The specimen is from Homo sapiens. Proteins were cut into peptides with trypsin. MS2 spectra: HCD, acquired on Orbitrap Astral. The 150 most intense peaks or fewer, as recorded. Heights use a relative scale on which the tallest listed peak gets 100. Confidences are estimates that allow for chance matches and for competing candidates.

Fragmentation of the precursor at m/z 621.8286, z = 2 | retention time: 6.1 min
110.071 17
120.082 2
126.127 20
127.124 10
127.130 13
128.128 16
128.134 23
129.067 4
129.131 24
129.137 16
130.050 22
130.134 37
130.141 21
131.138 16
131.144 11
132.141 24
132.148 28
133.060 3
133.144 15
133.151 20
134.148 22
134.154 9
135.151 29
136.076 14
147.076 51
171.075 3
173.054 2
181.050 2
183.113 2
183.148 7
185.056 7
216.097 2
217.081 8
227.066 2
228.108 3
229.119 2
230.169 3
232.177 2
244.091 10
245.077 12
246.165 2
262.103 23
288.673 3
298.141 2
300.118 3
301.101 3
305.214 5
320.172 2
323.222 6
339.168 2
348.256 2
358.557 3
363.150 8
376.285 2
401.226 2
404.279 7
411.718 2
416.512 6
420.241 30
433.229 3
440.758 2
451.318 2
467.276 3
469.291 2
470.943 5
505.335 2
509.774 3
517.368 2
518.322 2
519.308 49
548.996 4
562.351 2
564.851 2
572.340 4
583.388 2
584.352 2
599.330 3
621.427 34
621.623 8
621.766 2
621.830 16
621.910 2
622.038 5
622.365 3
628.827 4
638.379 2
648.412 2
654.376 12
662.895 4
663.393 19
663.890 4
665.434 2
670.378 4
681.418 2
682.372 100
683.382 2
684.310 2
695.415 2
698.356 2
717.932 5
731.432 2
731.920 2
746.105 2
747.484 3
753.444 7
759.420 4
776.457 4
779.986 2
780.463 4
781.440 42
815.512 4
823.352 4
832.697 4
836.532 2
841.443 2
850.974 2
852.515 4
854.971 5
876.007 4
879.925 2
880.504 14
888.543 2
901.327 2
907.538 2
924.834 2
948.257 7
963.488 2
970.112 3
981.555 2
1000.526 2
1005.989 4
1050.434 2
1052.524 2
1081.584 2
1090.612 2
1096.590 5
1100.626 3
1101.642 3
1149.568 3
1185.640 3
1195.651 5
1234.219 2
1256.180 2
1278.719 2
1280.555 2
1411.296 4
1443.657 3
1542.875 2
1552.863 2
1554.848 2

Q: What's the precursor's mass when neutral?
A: M = (m/z − 1.00728) × 2 = 1241.643 Da.

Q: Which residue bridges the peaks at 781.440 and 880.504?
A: gap=99.064; residue=valine (V); residue mass=99.068

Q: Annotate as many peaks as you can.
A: 126.127 reporter, 127.124 reporter, 127.130 reporter, 128.128 reporter, 128.134 reporter, 129.067 y1-H2O, 129.131 reporter, 129.137 reporter, 130.134 reporter, 130.141 reporter, 131.138 reporter, 131.144 reporter, 132.141 reporter, 132.148 reporter, 133.144 reporter, 133.151 reporter, 134.148 reporter, 134.154 reporter, 135.151 reporter, 136.076 imm Y, 147.076 y1, 217.081 internal TD, 244.091 y2-H2O, 245.077 y2-NH3, 262.103 y2, 305.214 whole tag, 363.150 y3, 420.241 b1, 519.308 b2, 621.830 precursor(2+), 654.376 a3, 682.372 b3, 753.444 a4, 781.440 b4, 852.515 a5, 880.504 b5, 981.555 b6, 1096.590 b7

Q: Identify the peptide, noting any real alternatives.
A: (tmtpro)-DVYVVTDQ
Confidence: 0.99

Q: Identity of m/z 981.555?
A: Peak at m/z 981.555, assigned b6: the first 6 residues (DVYVVT), charge 1+.